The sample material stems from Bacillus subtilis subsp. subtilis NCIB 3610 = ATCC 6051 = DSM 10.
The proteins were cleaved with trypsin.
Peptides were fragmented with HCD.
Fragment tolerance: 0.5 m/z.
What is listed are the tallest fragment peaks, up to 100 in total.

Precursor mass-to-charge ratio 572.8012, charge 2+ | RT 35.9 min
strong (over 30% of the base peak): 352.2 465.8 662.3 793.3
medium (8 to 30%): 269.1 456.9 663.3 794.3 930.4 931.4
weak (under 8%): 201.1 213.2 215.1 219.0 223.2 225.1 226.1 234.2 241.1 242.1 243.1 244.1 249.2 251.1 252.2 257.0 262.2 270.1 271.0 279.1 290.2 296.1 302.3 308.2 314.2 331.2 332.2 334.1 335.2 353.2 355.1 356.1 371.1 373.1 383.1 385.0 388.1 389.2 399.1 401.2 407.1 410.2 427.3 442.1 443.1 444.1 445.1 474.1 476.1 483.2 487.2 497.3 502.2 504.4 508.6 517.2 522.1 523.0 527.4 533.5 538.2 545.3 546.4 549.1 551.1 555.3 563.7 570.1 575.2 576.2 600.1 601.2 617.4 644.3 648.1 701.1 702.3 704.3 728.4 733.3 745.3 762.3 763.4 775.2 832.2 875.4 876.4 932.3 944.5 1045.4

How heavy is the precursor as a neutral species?
By the relation M = (m/z − 1.00728) × 2, M is 1143.588 Da.

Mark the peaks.
215.1 = b2, 331.2 = y3, 334.1 = b3-H2O, 352.2 = b3, 353.2 = b3 isotope, 444.1 = y4, 456.9 = y8-H2O^2, 465.8 = y8^2, 483.2 = b4, 570.1 = b5, 575.2 = y5, 576.2 = y5 isotope, 644.3 = y6-H2O, 662.3 = y6, 663.3 = y6 isotope, 701.1 = b6, 793.3 = y7, 794.3 = y7 isotope, 930.4 = y8, 931.4 = y8 isotope

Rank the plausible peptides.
{"TLHMSMLGVR": "99%"}

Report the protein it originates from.
Transcription-repair-coupling factor (mfd, P37474), residues 785 to 794.